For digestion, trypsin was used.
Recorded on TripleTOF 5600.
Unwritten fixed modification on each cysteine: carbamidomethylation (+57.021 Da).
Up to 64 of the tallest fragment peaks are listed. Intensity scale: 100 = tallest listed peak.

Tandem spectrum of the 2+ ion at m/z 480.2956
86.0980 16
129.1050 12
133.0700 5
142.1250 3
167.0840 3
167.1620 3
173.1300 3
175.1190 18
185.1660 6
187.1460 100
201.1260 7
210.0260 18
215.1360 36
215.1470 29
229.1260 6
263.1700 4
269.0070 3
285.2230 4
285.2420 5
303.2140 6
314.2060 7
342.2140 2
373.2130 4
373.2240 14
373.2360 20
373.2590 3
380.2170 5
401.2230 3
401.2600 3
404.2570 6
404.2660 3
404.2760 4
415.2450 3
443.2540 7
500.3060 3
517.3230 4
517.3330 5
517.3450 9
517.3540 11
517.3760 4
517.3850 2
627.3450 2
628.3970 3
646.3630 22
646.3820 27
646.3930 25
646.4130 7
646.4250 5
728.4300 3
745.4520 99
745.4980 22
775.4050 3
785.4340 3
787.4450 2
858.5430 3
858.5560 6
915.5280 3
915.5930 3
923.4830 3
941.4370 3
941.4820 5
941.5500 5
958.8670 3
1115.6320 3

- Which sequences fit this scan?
  TIVEITKR, 0.99

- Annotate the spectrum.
  y1 +R 175.1190; y2 +K 303.2140; y3 +T 404.2660; y4 +I 517.3450; y5 +E 646.3930; y6 +V 745.4520; y6++ 373.2360; y7 +I 858.5430; b2 +TI 215.1360; b3 +V 314.2060; b4 +E 443.2540; y6-NH3 728.4300; a2 187.1460; L/I immonium 86.0980

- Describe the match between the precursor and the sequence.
  Theoretical m/z 480.2978; mass error -4.7 ppm.

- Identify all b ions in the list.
  b2, b3 and b4.

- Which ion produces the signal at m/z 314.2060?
  The annotation at m/z 314.2060 is b3, which stands for the first 3 residues (TIV), charge 1+.

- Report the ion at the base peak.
  That's a2 at m/z 187.1460, in other words the first 2 residues (TI), charge 1+, minus CO.